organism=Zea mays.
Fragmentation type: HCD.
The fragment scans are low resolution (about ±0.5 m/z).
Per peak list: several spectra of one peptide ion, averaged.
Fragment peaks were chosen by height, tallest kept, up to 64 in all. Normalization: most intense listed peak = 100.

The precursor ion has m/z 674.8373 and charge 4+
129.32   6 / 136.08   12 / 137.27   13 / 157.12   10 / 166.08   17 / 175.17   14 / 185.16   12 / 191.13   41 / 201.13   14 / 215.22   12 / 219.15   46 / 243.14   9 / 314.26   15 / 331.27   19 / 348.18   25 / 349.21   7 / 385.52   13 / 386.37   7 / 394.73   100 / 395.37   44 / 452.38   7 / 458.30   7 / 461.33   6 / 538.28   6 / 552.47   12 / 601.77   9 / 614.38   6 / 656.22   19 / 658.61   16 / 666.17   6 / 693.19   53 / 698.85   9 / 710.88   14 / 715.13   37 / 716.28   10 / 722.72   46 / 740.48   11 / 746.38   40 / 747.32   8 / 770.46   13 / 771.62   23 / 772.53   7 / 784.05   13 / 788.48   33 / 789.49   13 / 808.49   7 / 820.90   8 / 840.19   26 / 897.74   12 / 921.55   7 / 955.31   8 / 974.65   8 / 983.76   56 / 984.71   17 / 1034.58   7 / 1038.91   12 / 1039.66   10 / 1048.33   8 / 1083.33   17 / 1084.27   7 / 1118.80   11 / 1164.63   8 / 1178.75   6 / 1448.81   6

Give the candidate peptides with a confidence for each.
FAELAAQGDDHIILVAEDPSASDRR (prob. 0.99)

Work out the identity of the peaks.
175.17 y(1), 331.27 y(2), 552.47 y(10)^2+, 601.77 y(11)^2+, 658.61 y(12)^2+, 715.13 y(13)^2+, 771.62 y(14)^2+, 840.19 y(15)^2+, 983.76 y(18)^2+, 656.22 y(18)^3+, 698.85 y(19)^3+, 1083.33 y(20)^2+, 722.72 y(20)^3+, 1118.80 y(21)^2+, 746.38 y(21)^3+, 784.05 y(22)^3+, 219.15 b(2), 348.18 b(3), 461.33 b(4), 157.12 y(1)-18, 314.26 y(2)-17, 974.65 y(18)-18^2+, 201.13 b(2)-18, 191.13 a(2), 394.73 y(7)^2+ or b(8)^2+, 770.46 b(8)-18 or y(7)-18, 788.48 y(7) or b(8), 897.74 y(16)^2+ or b(17)^2+, 955.31 y(17)^2+ or b(18)^2+

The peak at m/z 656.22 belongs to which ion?
The ion observed at m/z 656.22 is y(18)^3+. It represents the last 18 residues (GDDHIILVAEDPSASDRR), charge 3+.